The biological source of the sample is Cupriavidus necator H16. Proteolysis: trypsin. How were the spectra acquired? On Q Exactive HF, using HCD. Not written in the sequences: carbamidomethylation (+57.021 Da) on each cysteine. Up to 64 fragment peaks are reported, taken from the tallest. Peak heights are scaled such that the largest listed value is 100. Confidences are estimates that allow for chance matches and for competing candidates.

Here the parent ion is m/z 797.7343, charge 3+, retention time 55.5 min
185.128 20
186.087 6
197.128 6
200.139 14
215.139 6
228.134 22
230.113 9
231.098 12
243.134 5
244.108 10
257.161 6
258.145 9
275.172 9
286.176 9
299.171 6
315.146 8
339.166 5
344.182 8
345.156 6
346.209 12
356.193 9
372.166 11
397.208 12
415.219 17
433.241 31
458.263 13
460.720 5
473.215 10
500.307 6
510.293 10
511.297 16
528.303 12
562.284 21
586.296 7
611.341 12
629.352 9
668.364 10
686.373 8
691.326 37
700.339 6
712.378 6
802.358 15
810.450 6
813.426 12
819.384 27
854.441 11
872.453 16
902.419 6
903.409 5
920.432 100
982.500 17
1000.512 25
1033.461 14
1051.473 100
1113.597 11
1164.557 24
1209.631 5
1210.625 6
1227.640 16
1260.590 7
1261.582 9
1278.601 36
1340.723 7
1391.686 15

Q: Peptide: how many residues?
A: 21 amino acid residues.

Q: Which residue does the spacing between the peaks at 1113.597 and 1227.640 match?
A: Between the peaks lies a gap of 114.043, matching asparagine (N), for which the residue mass is 114.043.

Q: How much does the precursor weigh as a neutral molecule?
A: The expression (m/z − 1.00728) × 3 evaluates to 2390.181 Da.

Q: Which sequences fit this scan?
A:
* LATELTGWQINIMTQEESAQK [secure]

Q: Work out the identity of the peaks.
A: b2+ (185.128); int LT-H2O (197.128); int IN-CO (200.139); int LT (215.139); int IN (228.134); int TQ (230.113); int TE (231.098); int EL (243.134); int GW (244.108); y2-H2O+ (257.161); y2-NH3+ (258.145); y2+ (275.172); b3+ (286.176); int WQ (315.146); int TEL (344.182); int TGW (345.156); y3+ (346.209); int QIN (356.193); int GWQ (372.166); b4-H2O+ (397.208); b4+ (415.219); y4+ (433.241); y8++ (460.720); int TGWQ (473.215); a5+ (500.307); b5-H2O+ (510.293); b5+ (528.303); y5+ (562.284); b6-H2O+ (611.341); b6+ (629.352); b7-H2O+ (668.364); b7+ (686.373); y6+ (691.326); y7-NH3+ (802.358); y7+ (819.384); b8-H2O+ (854.441); b8+ (872.453); y8-H2O+ (902.419); y8-NH3+ (903.409); y8+ (920.432); b9-H2O+ (982.500); b9+ (1000.512); y9-H2O+ (1033.461); y9+ (1051.473); b10+ (1113.597); y10+ (1164.557); b11-H2O+ (1209.631); b11-H2O+ iso1 (1210.625); b11+ (1227.640); y11-H2O+ (1260.590); y11-NH3+ (1261.582); y11+ (1278.601); b12+ (1340.723); y12+ (1391.686)